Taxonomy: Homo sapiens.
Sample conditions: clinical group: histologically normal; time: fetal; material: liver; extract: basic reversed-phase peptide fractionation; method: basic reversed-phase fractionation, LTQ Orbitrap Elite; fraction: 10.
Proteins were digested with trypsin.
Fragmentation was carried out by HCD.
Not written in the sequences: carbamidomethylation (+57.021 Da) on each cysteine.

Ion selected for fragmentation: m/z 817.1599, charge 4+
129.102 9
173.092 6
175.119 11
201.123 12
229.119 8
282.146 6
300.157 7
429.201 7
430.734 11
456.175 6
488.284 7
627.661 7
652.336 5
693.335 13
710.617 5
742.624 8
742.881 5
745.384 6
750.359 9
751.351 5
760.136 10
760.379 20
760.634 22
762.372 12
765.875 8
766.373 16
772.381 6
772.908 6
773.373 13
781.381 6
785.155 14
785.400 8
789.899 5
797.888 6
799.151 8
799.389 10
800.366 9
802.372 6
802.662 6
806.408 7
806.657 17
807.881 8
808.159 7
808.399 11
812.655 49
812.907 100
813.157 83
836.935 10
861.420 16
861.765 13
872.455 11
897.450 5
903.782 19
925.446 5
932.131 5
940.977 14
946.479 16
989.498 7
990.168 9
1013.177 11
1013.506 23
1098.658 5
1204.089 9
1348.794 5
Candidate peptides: {"EVAEKQEATRQDHAQQLATAAEEREASLR": "90%"}
Modified residues: none
Mass error: +0.7 ppm
Cleavages seen: 13 of 28
Neutral mass: 3264.610 Da
Stretches of unproven order: E1-V2, Q6-D12, A18-A21, E23-L28
Assigned peaks:
parent-NH3++++: 812.907
parent-NH3++++ isotope: 813.157
parent-H2O++++: 812.655
y27+++ isotope: 1013.506
y24+++: 903.782
y25+++: 946.479
b15++: 861.420
y17++: 940.977
b12++: 693.335
a2: 201.123
y16++: 872.455
y7++: 430.734
y1: 175.119
y27+++: 1013.177
y27++++: 760.136
y15++: 836.935
b2: 229.119
b3: 300.157
b4: 429.201
y8: 989.498
y17+++: 627.661
y14++: 772.908
b3-H2O: 282.146
int. AT: 173.092
b16++: 925.446
y12++: 652.336